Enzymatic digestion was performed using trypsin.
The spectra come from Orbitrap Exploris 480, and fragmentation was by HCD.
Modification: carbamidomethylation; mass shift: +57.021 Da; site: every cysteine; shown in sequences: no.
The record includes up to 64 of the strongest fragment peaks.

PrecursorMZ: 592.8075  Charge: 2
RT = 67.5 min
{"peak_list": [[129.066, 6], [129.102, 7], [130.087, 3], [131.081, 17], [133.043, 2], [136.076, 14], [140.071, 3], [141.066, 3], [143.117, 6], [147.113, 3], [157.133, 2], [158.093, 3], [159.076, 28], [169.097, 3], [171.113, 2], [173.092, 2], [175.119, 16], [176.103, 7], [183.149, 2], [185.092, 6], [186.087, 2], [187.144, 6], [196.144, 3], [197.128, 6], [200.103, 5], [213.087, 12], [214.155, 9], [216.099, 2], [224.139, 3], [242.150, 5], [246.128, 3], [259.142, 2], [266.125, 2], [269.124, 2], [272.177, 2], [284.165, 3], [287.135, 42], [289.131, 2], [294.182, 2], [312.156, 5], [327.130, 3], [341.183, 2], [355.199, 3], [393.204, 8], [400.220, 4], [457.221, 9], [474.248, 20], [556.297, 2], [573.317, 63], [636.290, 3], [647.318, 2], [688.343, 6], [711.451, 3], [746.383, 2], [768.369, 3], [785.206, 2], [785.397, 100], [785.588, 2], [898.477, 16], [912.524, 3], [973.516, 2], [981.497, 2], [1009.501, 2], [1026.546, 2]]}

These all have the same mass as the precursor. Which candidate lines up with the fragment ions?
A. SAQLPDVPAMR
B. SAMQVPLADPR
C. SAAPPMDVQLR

Result: A, SAQLPDVPAMR. Match counts for b and y ions: 11 for A, 4 for B and 3 for C.

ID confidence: confident, 99%
Matched peaks: 175.12 = y1 +R; 474.25 = y4 +PAM; 573.32 = y5 +V; 688.34 = y6 +D; 785.40 = y7 +P; 393.20 = y7++; 898.48 = y8 +L; 1026.55 = y9 +Q; 159.08 = b2 +SA; 287.14 = b3 +Q; 400.22 = b4 +L; 158.09 = y1-NH3; 289.13 = y2-NH3; 457.22 = y4-NH3; 768.37 = y7-NH3; 141.07 = b2-H2O; 269.12 = b3-H2O; 131.08 = a2; 259.14 = a3; 169.10 = internal PA; 185.09 = internal PD-CO; 197.13 = internal VP; 200.10 = internal AQ; 213.09 = internal PD; 214.16 = internal QL-CO; 242.15 = internal QL; 312.16 = internal PDV